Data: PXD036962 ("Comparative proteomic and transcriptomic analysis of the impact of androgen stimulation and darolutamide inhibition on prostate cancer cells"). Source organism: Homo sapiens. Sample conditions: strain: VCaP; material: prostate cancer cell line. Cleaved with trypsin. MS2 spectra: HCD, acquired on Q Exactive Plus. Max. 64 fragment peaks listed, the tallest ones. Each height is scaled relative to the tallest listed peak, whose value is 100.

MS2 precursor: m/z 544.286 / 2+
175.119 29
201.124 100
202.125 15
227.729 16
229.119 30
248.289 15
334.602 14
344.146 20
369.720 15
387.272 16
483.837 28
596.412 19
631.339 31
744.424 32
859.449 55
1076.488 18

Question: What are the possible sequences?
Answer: DLDLEDIVR (confidence 99%)

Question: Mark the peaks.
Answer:
| m/z | ion |
|---|---|
| 175.119 | y1 |
| 387.272 | y3 |
| 631.339 | y5 |
| 744.424 | y6 |
| 859.449 | y7 |
| 229.119 | b2 |
| 344.146 | b3 |
| 201.124 | a2 |
| 202.125 | a2 isotope |

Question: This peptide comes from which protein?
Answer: Atrial natriuretic peptide receptor 3 (NPR3, P17342), residues 241 to 249.

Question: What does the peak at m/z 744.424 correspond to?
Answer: m/z 744.424, ion y6, the last 6 residues (LEDIVR), charge 1+.